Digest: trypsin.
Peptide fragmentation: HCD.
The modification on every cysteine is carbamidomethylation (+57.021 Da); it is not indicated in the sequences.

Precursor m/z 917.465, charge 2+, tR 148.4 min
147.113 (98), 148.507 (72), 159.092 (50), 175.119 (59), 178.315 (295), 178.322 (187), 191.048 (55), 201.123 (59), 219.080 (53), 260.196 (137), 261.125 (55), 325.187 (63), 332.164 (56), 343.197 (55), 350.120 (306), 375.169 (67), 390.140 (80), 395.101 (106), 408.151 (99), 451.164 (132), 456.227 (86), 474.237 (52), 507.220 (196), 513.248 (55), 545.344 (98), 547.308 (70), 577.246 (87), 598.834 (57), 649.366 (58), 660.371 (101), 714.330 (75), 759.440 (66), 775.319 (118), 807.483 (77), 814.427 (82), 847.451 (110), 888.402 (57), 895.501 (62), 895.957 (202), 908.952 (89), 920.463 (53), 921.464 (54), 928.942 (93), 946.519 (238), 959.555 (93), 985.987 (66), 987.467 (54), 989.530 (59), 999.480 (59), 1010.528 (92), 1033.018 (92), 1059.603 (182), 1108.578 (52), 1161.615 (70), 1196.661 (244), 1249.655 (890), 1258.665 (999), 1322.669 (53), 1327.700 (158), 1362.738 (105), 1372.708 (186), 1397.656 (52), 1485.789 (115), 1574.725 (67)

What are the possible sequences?
(+43.01)-YSNVMHIVSNVTGELK [85%]

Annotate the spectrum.
ion	m/z
y1	147.113
y2	260.196
b3-H2O	390.140
b3	408.151
b4	507.220
y5	547.308
y11++	598.834
b6	775.319
y15++	814.427
y8	847.451
b7	888.402
p-NH3++	908.952
y9	946.519
b8	987.467
y10	1059.603
y11	1196.661
y12	1327.700
b14	1574.725

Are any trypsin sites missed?
No missed sites.

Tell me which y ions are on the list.
y1, y2, y5, y8, y9, y10, y11, y12 and y15.

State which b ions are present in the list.
b3, b4, b6, b7, b8 and b14.

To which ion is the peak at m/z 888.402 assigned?
It is b7 at m/z 888.402: the first 7 residues (YSNVMHI), charge 1+.